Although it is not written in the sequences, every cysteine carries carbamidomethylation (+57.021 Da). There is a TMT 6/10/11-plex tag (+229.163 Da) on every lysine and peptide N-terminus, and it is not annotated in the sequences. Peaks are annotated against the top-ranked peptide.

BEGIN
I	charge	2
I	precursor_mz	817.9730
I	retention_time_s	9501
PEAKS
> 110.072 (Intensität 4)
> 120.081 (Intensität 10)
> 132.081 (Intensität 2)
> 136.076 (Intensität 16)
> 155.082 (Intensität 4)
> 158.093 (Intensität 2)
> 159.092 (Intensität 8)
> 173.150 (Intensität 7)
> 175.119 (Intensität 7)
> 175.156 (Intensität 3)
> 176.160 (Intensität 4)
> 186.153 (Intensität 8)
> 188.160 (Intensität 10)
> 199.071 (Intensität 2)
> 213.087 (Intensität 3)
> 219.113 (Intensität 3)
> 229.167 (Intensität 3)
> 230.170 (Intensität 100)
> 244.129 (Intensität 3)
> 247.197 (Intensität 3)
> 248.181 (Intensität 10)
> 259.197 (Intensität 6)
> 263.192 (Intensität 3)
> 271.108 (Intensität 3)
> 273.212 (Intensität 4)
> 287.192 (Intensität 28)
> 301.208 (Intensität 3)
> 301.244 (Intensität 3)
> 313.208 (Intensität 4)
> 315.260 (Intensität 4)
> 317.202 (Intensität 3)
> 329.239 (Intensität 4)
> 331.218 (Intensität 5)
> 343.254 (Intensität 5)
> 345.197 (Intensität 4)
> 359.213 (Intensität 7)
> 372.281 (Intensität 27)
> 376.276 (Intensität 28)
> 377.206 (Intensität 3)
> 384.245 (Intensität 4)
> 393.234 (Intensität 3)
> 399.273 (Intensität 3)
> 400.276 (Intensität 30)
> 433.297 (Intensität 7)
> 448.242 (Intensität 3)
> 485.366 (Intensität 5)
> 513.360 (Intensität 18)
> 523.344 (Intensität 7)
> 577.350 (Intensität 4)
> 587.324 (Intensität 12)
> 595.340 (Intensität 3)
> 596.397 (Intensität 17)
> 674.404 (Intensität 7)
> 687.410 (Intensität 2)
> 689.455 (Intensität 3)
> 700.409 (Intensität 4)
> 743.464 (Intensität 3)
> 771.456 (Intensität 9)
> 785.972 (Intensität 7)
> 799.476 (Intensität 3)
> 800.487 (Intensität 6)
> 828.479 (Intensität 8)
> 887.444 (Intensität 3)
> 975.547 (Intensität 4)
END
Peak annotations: 376.276 y1+ | 433.297 y2+ | 577.350 y4+ | 674.404 y5+ | 771.456 y6+ | 828.479 y7+ | 975.547 y8+ | 287.192 b1+ | 400.276 b2+ | 513.360 b3+ | 596.397 b4-CH4SO+ | 743.464 b5-CH4SO+ | 800.487 b6-CH4SO+ | 259.197 a1+ | 372.281 a2+ | 485.366 a3+ | 785.972 p-CH4SO++ | 120.081 immonium F | 230.170 cleaved tag
Sequence: GILM[Oxidation]FGPPGSGK (prob. 0.99)
PTMs: oxidation on M4; Calculated monoisotopic mass: 1633.9267 Da; Protein: Cell division cycle protein 48 (EMIHUDRAFT_439359, R1B302); Position in protein: 233-244; Residues whose order the peaks leave open: G9-S10

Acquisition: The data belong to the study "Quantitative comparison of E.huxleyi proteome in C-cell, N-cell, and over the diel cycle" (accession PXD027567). The sample under study is from Emiliania huxleyi. Quantitative TMT proteomics of whole-cell Emiliania huxleyi proteome over a 24 hour light/dark cycle, and comparing calcifying C-cells with non-calcifying N-cells. The design samples time points across the diel cycle. The peptides come from proteins digested with trypsin. Fragmentation by HCD; spectra measured on Q Exactive HF.